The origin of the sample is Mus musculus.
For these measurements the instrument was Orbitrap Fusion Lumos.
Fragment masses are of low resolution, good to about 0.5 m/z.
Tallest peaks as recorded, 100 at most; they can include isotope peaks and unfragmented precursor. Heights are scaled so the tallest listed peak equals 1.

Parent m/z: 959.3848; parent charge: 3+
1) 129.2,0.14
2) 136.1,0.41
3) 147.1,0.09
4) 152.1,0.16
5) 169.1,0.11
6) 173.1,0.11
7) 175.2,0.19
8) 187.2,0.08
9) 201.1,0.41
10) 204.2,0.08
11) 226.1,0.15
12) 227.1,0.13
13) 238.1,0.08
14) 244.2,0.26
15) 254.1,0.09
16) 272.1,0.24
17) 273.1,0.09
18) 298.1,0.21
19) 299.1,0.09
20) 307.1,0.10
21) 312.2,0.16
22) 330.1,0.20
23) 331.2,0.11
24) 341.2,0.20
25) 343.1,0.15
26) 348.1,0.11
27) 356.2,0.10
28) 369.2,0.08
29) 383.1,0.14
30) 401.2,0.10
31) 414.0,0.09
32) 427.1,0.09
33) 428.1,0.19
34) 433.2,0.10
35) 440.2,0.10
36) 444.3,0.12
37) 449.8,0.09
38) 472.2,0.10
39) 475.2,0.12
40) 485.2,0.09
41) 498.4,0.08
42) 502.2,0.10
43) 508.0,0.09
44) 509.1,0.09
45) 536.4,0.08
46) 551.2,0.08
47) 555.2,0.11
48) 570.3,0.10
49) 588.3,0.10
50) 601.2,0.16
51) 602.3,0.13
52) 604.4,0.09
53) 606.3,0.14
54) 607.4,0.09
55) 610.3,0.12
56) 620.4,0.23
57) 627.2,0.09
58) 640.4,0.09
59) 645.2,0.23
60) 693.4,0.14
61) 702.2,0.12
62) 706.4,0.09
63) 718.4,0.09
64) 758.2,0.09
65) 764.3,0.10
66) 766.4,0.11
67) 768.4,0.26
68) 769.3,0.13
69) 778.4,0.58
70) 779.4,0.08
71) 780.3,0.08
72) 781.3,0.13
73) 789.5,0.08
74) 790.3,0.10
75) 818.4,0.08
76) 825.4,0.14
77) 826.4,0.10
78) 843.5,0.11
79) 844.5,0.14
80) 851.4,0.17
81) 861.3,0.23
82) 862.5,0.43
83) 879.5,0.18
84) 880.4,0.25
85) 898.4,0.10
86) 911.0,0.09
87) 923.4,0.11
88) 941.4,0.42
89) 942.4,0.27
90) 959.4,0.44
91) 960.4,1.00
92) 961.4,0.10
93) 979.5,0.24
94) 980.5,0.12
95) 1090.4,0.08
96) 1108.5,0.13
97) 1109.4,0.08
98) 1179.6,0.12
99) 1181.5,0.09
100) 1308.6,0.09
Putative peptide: EAAEAEPAEPS(ph)S(ph)PAAEAEGASASSTSSPK, probability 0.99
PTMs: phosphorylation on S11 and phosphorylation on S12
Molecular formula: C110H176N30O56P2
Precursor mass error: +0.1 ppm
Share of listed intensity explained: 29%
Source protein: Myristoylated alanine-rich C-kinase substrate (Marcks, P26645)
Observed mass: 2875.133 Da
Order taken from the database: E1-A2, P7-E9, S11-A15, G19-A20, S24-S26
Fragment matches:
129.2  y1-H2O
147.1  y1
173.1  a2
201.1  b2
226.1  y2-H2O
244.2  y2
272.1  b3
331.2  y3
383.1  b4-H2O
401.2  b4
444.3  a5
472.2  b5
502.2  y5-NH3
588.3  y6-H2O
601.2  b6
606.3  y6
693.4  y7
764.3  y8
851.4  y9
880.4  b9-H2O
898.4  b9
941.4  y19++
979.5  y11
980.5  y11 isotope
1108.5  y12
1109.4  y12 isotope
1179.6  y13
1308.6  y14